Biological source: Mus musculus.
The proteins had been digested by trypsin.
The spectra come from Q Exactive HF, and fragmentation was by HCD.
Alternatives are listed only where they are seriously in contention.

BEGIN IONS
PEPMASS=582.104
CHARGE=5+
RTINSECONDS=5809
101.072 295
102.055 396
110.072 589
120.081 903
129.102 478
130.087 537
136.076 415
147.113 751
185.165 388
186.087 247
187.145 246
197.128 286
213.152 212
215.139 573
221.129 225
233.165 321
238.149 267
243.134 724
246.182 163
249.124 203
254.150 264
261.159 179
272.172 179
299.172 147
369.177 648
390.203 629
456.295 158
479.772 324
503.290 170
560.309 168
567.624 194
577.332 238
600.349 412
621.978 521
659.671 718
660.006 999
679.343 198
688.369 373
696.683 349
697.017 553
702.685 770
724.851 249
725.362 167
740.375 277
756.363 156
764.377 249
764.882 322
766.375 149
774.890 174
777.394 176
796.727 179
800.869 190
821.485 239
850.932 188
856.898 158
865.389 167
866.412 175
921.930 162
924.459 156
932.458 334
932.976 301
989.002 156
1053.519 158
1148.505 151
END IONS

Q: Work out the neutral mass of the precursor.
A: Neutral mass: 2905.484 Da; formula: (m/z − 1.00728) × 5.

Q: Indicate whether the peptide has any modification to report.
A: Negative.

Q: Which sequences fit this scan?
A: IEFIGQIELYYDRGNHHEFVSLVK (99%)

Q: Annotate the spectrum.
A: 101.072 Q immonium; 102.055 E immonium; 110.072 H immonium; 120.081 F immonium; 129.102 y1-H2O; 130.087 y1-NH3; 136.076 Y immonium; 147.113 y1; 186.087 int GQ; 215.139 a2; 233.165 int FI-CO; 243.134 b2; 246.182 y2; 261.159 int FI; 299.172 int IGQ; 390.203 b3; 479.772 y8++; 503.290 b4; 560.309 b5; 567.624 y14+++; 621.978 y15+++; 659.671 y16+++; 660.006 y16+++ iso1; 688.369 b6; 702.685 y17+++; 740.375 y18+++; 821.485 y7; 850.932 y14++; 932.458 y15++; 989.002 y16++; 1053.519 y17++

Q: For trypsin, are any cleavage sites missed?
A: The number of missed sites is 1: after R13.

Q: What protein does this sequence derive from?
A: Vacuolar protein sorting-associated protein 26B (Vps26b, Q8C0E2), residues 68 to 91.